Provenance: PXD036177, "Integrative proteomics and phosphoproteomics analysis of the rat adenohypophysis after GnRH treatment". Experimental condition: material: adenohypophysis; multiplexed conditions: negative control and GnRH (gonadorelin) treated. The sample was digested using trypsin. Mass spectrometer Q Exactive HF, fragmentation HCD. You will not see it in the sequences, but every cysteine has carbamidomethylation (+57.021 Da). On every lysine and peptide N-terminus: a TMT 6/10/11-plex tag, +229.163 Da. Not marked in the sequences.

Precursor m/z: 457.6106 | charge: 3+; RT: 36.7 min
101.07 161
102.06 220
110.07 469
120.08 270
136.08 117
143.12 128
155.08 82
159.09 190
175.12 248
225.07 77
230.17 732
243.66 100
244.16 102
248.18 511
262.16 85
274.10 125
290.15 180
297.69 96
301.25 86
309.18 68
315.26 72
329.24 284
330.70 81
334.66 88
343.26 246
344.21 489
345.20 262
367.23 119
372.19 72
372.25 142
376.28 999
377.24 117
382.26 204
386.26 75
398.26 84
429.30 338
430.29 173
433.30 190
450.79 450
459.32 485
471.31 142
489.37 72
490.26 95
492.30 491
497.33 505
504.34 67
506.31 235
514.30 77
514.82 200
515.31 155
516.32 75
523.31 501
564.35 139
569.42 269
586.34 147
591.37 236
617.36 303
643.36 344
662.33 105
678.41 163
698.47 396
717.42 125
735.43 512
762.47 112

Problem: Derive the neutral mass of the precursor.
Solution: M = (m/z − 1.00728) × 3 = 1369.810 Da.

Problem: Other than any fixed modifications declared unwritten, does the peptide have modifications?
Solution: Yes. Reportable: oxidation on M7.

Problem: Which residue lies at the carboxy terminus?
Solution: Lysine [K].

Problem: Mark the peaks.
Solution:
136.08  imm(Y)
230.17  intact tag
262.16  y2^2+
301.25  a1
329.24  b1
376.28  y1
459.32  y2-CH4SO
492.30  b2
523.31  y2
591.37  b3
678.41  b4
717.42  b5-H2O
735.43  b5

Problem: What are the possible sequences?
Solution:
1) VYVSGLM(ox)K (99%)

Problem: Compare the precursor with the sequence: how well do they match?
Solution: The calculated m/z equals 457.6088; accordingly, the error equals +4.0 ppm.

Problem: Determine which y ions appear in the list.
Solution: y1 and y2.

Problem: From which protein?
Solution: Adipocyte plasma membrane-associated protein (Apmap, Q7TP48), residues 244 to 251; it is shared, with other genes numbering 1.

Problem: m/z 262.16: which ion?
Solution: The ion y2^2+ accounts for m/z 262.16: the last 2 residues (MK), charge 2+.